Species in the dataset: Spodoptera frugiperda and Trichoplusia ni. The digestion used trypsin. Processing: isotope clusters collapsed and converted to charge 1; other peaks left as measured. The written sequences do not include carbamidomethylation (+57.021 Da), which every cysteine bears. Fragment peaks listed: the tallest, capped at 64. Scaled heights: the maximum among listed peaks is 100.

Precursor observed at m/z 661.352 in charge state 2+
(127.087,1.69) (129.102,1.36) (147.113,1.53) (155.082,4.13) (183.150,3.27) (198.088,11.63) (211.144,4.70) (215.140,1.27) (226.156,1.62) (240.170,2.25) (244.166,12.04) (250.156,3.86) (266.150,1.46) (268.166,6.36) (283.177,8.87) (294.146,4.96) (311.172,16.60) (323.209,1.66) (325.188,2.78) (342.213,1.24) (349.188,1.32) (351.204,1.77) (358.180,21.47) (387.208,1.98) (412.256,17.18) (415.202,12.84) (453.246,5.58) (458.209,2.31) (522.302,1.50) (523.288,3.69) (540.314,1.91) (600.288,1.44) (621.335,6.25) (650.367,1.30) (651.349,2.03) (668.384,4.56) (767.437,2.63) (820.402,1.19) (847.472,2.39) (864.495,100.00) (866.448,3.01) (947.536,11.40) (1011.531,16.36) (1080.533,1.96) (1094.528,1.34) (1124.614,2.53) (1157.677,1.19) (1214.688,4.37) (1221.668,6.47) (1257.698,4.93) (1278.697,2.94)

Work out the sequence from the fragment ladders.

The precursor at m/z 661.352 with charge 2+ has a neutral mass of 1320.689 Da.

The y ladder begins at 19.018 (water plus a proton) and is read from the C-terminus:
y1 147.113: +128.095 = K
y2 244.166: +97.053 = P
y4 412.256: +168.090 = possibly A + P (order not shown)
y5 540.314: +128.058 = Q
y7 767.437: +227.123 = possibly A + R, or L/I + N, or Q + V (order not shown)
y8 864.495: +97.058 = P
y9 1011.531: +147.036 = M(+15.99)
y10 1124.614: +113.083 = L/I
y11 1221.668: +97.054 = P
Going from the last y ion to the whole peptide (MH+): 100.03 = G with the terminal +43.01

b series, read from the N-terminus, starting from a proton (1.007):
b? 198.088: +197.081 = a stretch of undetermined residues
b? 311.172: +113.084 = L/I
b? 458.209: +147.037 = M(+15.99)

Putting the steps together: (+43.01)-GPLM(+15.99)P{227.123}Q{168.090}PK. This is not a full sequence. L stands for leucine or isoleucine, which have the same mass.

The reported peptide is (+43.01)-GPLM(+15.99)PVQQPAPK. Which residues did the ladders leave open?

- VQ: calculated 227.127, observed 227.123
- PA: calculated 168.090, observed 168.090
Total: 1320.686 Da calculated, 1320.689 Da from the precursor.

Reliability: good
Peak labels: 129.102 y1-H2O | 147.113 y1 | 183.150 internal PL-CO | 198.088 b2 | 211.144 internal PL | 226.156 y2-H2O | 244.166 y2 | 266.150 internal PAP | 283.177 a3 | 311.172 b3 | 325.188 internal PVQ | 358.180 internal PLM(+15.99) | 412.256 y4 | 453.246 internal PVQQ | 458.209 b4 | 523.288 y5-NH3 | 540.314 y5 | 621.335 internal PVQQPA | 651.349 y6-NH3 | 767.437 y7 | 847.472 y8-NH3 | 864.495 y8 | 947.536 y9-CH4SO | 1011.531 y9 | 1124.614 y10 | 1157.677 y11-CH4SO | 1221.668 y11